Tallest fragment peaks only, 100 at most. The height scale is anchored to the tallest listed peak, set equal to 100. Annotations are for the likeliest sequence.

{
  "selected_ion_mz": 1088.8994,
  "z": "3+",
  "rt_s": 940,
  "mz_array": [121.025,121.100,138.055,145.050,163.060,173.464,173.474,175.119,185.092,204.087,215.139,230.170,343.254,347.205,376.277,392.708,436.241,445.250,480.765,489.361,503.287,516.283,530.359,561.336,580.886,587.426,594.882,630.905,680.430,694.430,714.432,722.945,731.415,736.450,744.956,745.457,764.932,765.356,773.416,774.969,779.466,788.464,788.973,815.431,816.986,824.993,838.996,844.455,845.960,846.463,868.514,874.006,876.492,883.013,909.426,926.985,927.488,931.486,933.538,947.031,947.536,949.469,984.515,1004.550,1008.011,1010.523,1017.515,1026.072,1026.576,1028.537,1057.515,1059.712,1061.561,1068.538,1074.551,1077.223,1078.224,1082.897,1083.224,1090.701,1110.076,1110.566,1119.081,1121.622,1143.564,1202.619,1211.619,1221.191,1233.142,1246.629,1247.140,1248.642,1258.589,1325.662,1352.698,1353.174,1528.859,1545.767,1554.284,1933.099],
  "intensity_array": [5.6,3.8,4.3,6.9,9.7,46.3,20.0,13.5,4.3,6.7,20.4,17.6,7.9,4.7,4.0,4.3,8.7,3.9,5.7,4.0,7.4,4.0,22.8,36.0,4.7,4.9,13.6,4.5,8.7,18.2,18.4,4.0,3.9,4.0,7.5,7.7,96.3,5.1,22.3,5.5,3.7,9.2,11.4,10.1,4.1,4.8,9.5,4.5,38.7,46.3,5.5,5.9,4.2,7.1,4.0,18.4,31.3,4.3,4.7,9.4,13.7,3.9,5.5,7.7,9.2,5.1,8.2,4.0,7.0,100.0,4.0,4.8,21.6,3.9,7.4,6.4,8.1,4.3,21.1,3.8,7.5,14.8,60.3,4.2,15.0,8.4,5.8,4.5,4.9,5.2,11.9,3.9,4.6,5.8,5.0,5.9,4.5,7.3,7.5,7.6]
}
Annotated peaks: 175.119 [y1]; 347.205 [y3]; 561.336 [y5]; 773.416 [y7]; 844.455 [y8]; 931.486 [y9]; 1028.537 [y10]; 1143.564 [y11]; 1258.589 [y12]; 587.426 [b1]; 1059.712 [b3]; 530.359 [b3^2]; 594.882 [b4^2]; 694.430 [b6^2]; 744.956 [b7^2]; 788.464 [b8^2]; 838.996 [b9^2]; 947.031 [b11^2]; 1061.561 [b13^2]; 1119.081 [b14^2]; 1246.629 [b17^2]; 1010.523 [y10-H2O]; 779.466 [b8-H2O^2]; 874.006 [b10-NH3^2]; 1110.076 [b14-H2O^2]; 1110.566 [b14-NH3^2]; 1202.619 [b16-NH3^2]; 1082.897 [precursor-H2O^3]; 1083.224 [precursor-NH3^3]; 185.092 [int PS]; 215.139 [int TI]; 230.170 [whole tag]; 745.457 [b7^2+i]; 788.973 [b8^2+i]; 947.536 [b11^2+i]; 1247.140 [b17^2+i]
Shortlist: {"[+229.1629]-K[+229.1629]K[+229.1629]DEAQTSTSENDDPSAPDTITAR": "99%"}
Modified residues: a TMT 6/10/11-plex tag on the N-terminus, a TMT 6/10/11-plex tag on K1 and a TMT 6/10/11-plex tag on K2
Chemical formula: C127[13C]12H229N34[15N]3O52
Calculated mass: 3263.6726 Da
Explained intensity: 46%
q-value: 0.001
Protein's organism: Chaetomium thermophilum
Precursor neutral mass: 3263.676 Da
Residues whose order the peaks leave open: K2-D3, A5-Q6, S10-E11, P18-D19, T20-I21, T22-A23

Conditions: The origin of the sample is Thermochaetoides thermophila. Sample conditions: strain: CGMCC 3.17990; material: mycelium; medium: CCM medium; time: 3 days growth; temperature: 30, 50 and 55 °C mixed in one TMT set; fraction: 2. The protease here was trypsin. Precursors were fragmented using HCD; instrument: Q Exactive Plus.